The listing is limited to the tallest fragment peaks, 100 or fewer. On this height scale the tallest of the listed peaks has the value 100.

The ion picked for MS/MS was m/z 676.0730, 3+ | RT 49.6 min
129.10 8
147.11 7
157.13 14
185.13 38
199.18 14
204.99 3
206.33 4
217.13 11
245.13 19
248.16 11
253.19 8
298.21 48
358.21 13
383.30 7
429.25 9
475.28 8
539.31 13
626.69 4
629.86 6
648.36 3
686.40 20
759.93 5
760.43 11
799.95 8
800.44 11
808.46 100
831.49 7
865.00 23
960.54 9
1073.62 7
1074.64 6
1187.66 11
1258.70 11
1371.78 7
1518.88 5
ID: LAIIPFLANLELKDNITK
How sure: 99%
PTMs: none
Monoisotopic mass: 2025.1874 Da
Bond coverage: 13 of 17
Species: Cellulophaga lytica
Order not shown by the fragments: L1-A2, L12-D14, N15-I16
Explained peaks:
y1-H2O	129.10
y1	147.11
a2	157.13
b2	185.13
internal-PF-CO	217.13
internal-PF	245.13
y2	248.16
b3	298.21
internal-IPF	358.21
internal-PFLA	429.25
y4	475.28
y11^2	629.86
y12^2	686.40
y13^2	759.93
y14-NH3^2	799.95
y14-NH3^2 iso1	800.44
y14^2	808.46
y7	831.49
y15^2	865.00
y8	960.54
y9	1073.62
y10	1187.66
y11	1258.70
y12	1371.78

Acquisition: The study's record names Cellulophaga lytica and Pseudosulfitobacter pseudonitzschiae. Experimental condition: material: cells from agar colonies; medium: RMAR agar (1.2% agar). Protein digestion was performed with trypsin. Measured on Orbitrap Exploris 480 (HCD).